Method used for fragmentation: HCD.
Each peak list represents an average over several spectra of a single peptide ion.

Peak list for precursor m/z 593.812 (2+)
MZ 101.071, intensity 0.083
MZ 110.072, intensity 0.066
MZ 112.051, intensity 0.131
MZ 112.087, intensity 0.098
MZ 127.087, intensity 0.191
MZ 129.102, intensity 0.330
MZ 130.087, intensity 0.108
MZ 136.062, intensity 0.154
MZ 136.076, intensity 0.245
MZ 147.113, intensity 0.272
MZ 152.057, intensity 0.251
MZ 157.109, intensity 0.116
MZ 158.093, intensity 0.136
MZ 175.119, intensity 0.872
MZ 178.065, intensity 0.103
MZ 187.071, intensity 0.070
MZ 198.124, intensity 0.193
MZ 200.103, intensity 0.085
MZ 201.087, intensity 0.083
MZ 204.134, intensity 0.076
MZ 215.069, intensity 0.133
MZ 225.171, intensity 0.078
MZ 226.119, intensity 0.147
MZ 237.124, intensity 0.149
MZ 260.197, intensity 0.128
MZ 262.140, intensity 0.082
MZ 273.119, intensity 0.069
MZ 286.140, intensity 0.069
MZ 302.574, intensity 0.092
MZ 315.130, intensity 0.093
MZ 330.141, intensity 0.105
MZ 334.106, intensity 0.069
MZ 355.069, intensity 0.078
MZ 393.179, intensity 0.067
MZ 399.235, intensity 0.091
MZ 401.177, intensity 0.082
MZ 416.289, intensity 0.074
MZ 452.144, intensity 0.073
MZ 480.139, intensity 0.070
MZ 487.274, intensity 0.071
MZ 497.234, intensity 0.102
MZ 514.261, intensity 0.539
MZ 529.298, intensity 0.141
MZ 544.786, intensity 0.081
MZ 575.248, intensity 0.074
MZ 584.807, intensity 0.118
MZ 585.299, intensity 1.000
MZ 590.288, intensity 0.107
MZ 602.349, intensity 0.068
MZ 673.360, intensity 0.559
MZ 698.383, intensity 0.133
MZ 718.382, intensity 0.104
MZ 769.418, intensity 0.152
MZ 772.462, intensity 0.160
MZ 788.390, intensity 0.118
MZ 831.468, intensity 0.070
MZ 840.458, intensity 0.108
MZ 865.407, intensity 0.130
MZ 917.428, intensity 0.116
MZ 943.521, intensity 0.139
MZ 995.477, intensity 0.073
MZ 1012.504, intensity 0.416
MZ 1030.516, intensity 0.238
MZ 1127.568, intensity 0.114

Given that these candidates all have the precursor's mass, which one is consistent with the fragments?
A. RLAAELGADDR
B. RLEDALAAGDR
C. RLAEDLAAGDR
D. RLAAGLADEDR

B, peptide RLEDALAAGDR.

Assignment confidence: 0.99
Ion assignments: {"175.12": "y1", "673.36": "y7", "788.39": "y8", "917.43": "y9", "1030.52": "y10", "399.24": "b3", "514.26": "b4", "585.30": "b5", "698.38": "b6", "769.42": "b7", "840.46": "b8", "1012.50": "b10", "157.11": "y1-H2O", "158.09": "y1-NH3", "273.12": "y2-NH3", "330.14": "y3-NH3", "401.18": "y4-NH3", "497.23": "b4-NH3", "995.48": "b10-NH3", "584.81": "parent-H2O 2+", "187.07": "DA internal", "200.10": "AAG internal", "315.13": "AAGD internal", "112.09": "immonium R-NH3"}